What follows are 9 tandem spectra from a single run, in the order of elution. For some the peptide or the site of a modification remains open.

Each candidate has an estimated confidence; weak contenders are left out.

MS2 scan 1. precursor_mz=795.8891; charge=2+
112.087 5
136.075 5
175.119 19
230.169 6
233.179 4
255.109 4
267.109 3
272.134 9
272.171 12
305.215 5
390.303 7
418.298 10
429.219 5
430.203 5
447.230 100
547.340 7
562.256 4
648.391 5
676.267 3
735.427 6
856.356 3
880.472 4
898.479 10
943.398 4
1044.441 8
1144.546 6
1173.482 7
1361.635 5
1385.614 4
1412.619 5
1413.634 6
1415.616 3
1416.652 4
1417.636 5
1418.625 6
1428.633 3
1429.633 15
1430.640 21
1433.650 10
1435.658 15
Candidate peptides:
* [TMTpro]-IETSYMDGTNR 99%
Mods: a TMTpro tag on the N-terminus | Intensity explained: 65% | From protein: Nidogen-1 (NID1, P14543)
Fragment ions: 447.230 = y4 | 175.119 = y1 | 418.298 = b1 | 898.479 = b5 | 272.134 = y2-17 | 1044.441 = y9 | 1173.482 = y10 | 390.303 = a1 | 547.340 = b2 | 1144.546 = b7 | 735.427 = b4 | 305.215 = whole tag | 136.075 = Y immonium | 429.219 = y4-18 | 648.391 = b3 | 430.203 = y4-17 | 112.087 = R-17 immonium | 562.256 = y5 | 880.472 = b5-18 | 1416.652 = b10 | 943.398 = y8 | 856.356 = y7 | 676.267 = y6-17

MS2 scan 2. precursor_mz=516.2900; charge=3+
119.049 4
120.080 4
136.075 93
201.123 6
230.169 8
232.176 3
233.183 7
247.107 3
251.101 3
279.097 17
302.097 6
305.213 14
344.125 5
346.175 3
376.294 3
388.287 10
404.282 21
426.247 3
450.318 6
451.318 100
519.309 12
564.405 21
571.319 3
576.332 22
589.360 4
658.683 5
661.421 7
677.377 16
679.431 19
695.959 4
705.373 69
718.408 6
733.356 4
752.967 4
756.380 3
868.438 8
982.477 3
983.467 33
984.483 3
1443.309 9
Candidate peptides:
* [TMTpro]-VDGEYDLK[TMTpro] 99%
Mods: a TMTpro tag on the N-terminus and a TMTpro tag on K8 | Intensity explained: 80% | From protein: Vacuolar protein sorting-associated protein 33B (VPS33B, Q9H267)
Fragment ions: 451.318 = y1 | 136.075 = Y immonium | 705.373 = b4 | 983.467 = b6 | 576.332 = b3 | 404.282 = b1 | 564.405 = y2 | 679.431 = y3 | 279.097 = int. YD | 677.377 = a4 | 305.213 = whole tag | 519.309 = b2 | 868.438 = b5 | 661.421 = y3-18 | 302.097 = int. DGE | 251.101 = int. YD-28

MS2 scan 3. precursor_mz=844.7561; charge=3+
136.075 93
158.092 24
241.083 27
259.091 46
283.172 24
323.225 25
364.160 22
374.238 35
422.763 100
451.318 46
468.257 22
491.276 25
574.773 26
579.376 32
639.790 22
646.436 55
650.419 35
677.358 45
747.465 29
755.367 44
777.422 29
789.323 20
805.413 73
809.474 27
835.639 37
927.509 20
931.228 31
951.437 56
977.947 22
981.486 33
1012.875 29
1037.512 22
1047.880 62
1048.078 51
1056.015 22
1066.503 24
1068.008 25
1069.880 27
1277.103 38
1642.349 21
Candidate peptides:
* [TMTpro]-DAWQMTEEEYTPPAGAK[TMTpro] 99%
Mods: a TMTpro tag on the N-terminus and a TMTpro tag on K17 | Intensity explained: 37% | From protein: Proteasome adapter and scaffold protein ECM29 (ECPAS, Q5VYK3)
Fragment ions: 422.763 = y6(2+) | 136.075 = Y immonium | 805.413 = b4 | 451.318 = y1 | 677.358 = b3 | 374.238 = y5(2+) | 650.419 = y4 | 579.376 = y3 | 747.465 = y5 | 777.422 = a4 | 491.276 = b2

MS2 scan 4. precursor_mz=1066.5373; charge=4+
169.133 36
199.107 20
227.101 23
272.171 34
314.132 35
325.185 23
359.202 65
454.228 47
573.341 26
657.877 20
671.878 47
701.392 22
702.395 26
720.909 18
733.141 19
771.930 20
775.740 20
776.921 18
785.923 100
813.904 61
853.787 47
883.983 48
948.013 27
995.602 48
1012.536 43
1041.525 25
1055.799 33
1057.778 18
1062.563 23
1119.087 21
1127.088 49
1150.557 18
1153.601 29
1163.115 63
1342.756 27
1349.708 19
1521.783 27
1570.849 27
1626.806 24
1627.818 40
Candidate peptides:
* [TMTpro]-EK[TMTpro]EPSYPMPVQETQAPESPGENSEQALQTLSPR 90%
Mods: a TMTpro tag on the N-terminus and a TMTpro tag on K2 | Intensity explained: 66% | From protein: Mitochondrial antiviral-signaling protein (MAVS, Q7Z434)
Fragment ions: 785.923 = b8(2+) | 359.202 = y3 | 813.904 = y15(2+) | 1127.088 = b14(2+) | 883.983 = b10(2+) | 995.602 = b3 | 454.228 = int. PVQE | 671.878 = b6(2+) | 1012.536 = b12(2+) | 1627.818 = y15 M+1 | 314.132 = int. EPS | 272.171 = y2 | 1153.601 = b15-18(2+) | 1342.756 = b6 | 948.013 = b11(2+) | 1570.849 = b8 | 573.341 = y5 | 1626.806 = y15 | 227.101 = int. EP | 325.185 = int. PVQ | 701.392 = y6 | 199.107 = int. EP-28 | 776.921 = b8-18(2+)

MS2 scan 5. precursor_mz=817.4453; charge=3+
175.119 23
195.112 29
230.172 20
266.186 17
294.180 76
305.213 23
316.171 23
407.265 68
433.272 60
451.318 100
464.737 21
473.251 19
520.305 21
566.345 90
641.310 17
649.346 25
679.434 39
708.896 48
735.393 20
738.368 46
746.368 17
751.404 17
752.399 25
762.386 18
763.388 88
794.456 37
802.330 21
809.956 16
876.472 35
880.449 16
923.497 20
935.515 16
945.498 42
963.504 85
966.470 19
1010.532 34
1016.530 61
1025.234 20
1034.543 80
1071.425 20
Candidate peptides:
* [TMTpro]-QSENISAPPVLSEDIDK[TMTpro] 99%
Mods: a TMTpro tag on the N-terminus and a TMTpro tag on K17 | Intensity explained: 77% | From protein: DmX-like protein 2 (DMXL2, Q8TDJ6)
Fragment ions: 451.318 = y1 | 566.345 = y2 | 763.388 = b4 | 963.504 = b6 | 1034.543 = b7 | 294.180 = int. PPV | 407.265 = int. PPVL | 1016.530 = b7-18 | 433.272 = b1 | 708.896 = y10(2+) | 945.498 = b6-18 | 679.434 = y3 | 794.456 = y4 | 876.472 = b5 | 1010.532 = y6 | 195.112 = int. PP | 649.346 = b3 | 305.213 = whole tag | 520.305 = b2 | 735.393 = a4 | 923.497 = y5 | 746.368 = b4-17 | 641.310 = int. PVLSED | 935.515 = a6

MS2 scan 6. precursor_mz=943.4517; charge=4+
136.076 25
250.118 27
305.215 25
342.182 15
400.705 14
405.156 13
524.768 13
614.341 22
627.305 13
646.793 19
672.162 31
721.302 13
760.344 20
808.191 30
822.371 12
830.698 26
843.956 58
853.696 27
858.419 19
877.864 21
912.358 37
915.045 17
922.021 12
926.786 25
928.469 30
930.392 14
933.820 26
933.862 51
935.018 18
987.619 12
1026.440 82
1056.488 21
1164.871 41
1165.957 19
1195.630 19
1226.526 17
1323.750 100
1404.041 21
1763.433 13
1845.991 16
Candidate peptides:
* [TMTpro]-C[Carbamidomethyl]GFIHEDELDEETGDITQNYINYGTTK[TMTpro] 60%
Fragment ions: 1026.440 = b15(2+) | 305.215 = whole tag | 136.076 = Y immonium | 646.793 = b8(2+) | 524.768 = b6(2+)

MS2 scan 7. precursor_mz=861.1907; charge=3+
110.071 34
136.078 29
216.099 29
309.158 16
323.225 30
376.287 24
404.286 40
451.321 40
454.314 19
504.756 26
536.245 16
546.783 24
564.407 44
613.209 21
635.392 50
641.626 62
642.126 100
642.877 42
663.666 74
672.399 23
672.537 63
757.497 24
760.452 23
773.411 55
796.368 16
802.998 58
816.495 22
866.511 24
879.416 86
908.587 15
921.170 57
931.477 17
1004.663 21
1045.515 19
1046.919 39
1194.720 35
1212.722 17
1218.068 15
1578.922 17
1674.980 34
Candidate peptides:
* [TMTpro]-LGK[TMTpro]PGLGGSSGLAGAWLK[TMTpro] 90%
Mods: a TMTpro tag on the N-terminus, a TMTpro tag on K3 and a TMTpro tag on K18 | Intensity explained: 13% | From protein: Methylated-DNA--protein-cysteine methyltransferase (MGMT, P16455)
Fragment ions: 564.407 = y2 | 451.321 = y1 | 1674.980 = y15 | 760.452 = b11(2+) | 1004.663 = b4 | 454.314 = b3(2+)

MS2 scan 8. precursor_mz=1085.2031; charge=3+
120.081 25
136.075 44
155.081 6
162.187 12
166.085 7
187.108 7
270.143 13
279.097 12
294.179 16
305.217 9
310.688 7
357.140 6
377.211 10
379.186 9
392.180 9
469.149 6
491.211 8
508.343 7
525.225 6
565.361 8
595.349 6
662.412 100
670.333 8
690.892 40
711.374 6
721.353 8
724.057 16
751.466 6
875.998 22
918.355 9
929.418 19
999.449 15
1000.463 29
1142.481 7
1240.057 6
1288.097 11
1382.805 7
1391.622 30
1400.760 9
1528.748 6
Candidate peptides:
* [TMTpro]-DSYSGDALYDLYADPDGSPATLPGGK[TMTpro] 90%
Mods: a TMTpro tag on the N-terminus and a TMTpro tag on K26 | Intensity explained: 52% | From protein: APC membrane recruitment protein 2 (AMER2, Q8N7J2)
Fragment ions: 662.412 = y4 | 136.075 = Y immonium | 1391.622 = b10 | 1000.463 = b7 | 929.418 = b6 | 270.143 = int. PAT | 279.097 = int. YD | 392.180 = int. LYD | 1400.760 = y12 | 670.333 = b3 | 565.361 = y3 | 508.343 = y2 | 525.225 = int. PDGSPA | 155.081 = int. PG | 357.140 = int. PDGS

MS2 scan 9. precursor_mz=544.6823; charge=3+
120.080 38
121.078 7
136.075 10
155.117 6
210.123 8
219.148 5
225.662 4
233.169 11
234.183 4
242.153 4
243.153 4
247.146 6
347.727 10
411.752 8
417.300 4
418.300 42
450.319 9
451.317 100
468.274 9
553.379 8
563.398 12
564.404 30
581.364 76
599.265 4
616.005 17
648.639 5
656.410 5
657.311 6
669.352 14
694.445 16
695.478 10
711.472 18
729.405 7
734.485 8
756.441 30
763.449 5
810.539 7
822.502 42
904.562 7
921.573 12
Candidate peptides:
* [TMTpro]-LYIQVFLK[TMTpro] 99%
Mods: a TMTpro tag on the N-terminus and a TMTpro tag on K8 | Intensity explained: 64% | From protein: ER membrane protein complex subunit 1 (EMC1, Q8N766)
Fragment ions: 451.317 = y1 | 581.364 = b2 | 418.300 = b1 | 822.502 = b4 | 120.080 = F immonium | 564.404 = y2 | 711.472 = y3 | 694.445 = b3 | 921.573 = b5 | 347.727 = y3-17(2+) | 136.075 = Y immonium | 810.539 = y4

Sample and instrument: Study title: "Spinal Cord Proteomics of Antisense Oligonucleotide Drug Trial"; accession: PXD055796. The sample is from Homo sapiens. The sample: run type: fraction series; material: spinal cord tissue; extract: high-pH reversed-phase peptide fraction; fraction: 58. The protease used was trypsin. For these measurements the instrument was Orbitrap Astral and fragmentation was done by HCD.